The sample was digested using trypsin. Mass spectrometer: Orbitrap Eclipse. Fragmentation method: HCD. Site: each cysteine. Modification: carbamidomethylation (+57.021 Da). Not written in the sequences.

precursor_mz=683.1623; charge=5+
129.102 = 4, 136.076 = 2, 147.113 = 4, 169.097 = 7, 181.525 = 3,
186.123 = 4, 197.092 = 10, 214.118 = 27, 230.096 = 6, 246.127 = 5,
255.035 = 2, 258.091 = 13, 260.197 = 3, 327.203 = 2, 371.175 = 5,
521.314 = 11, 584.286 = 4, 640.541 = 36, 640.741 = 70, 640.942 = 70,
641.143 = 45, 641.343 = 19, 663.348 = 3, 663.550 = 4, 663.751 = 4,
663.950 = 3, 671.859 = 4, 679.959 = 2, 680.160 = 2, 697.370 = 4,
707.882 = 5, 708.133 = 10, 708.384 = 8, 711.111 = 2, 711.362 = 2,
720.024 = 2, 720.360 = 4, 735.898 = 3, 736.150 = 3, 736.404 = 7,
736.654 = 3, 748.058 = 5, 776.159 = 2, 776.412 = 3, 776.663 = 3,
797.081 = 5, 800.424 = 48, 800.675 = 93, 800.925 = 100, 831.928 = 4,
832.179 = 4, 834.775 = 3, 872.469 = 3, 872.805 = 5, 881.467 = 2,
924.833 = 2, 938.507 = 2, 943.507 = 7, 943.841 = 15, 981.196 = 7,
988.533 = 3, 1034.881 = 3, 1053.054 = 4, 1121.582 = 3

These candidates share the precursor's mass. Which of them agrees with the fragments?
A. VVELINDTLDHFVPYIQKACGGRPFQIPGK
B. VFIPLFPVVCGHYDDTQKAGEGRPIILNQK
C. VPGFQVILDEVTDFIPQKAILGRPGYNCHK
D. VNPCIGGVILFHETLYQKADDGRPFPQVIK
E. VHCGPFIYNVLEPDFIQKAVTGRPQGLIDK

D, i.e. VNPCIGGVILFHETLYQKADDGRPFPQVIK. Matched b and y ion counts: 2 for A, 1 for B, 1 for C, 16 for D and 3 for E.

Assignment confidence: 0.99
Labelled peaks: y1-H2O = 129.102, imm. Y = 136.076, y1 = 147.113, a2 = 186.123, b2-NH3 = 197.092, b2 = 214.118, y2 = 260.197, y9++ = 521.314, b5 = 584.286, y28^5 = 640.541, y28^5 iso1 = 640.741, y28^5 iso2 = 640.942, y28^5 iso3 = 641.143, y12-NH3++ = 663.348, y12++ = 671.859, y19+++ = 748.058, y20+++ = 797.081, y21+++ = 834.775, y22+++ = 872.469, y22+++ iso1 = 872.805, y15++ = 881.467, y25+++ = 943.507, y25+++ iso1 = 943.841, y26+++ = 981.196, y17++ = 988.533, y18++ = 1053.054, y19++ = 1121.582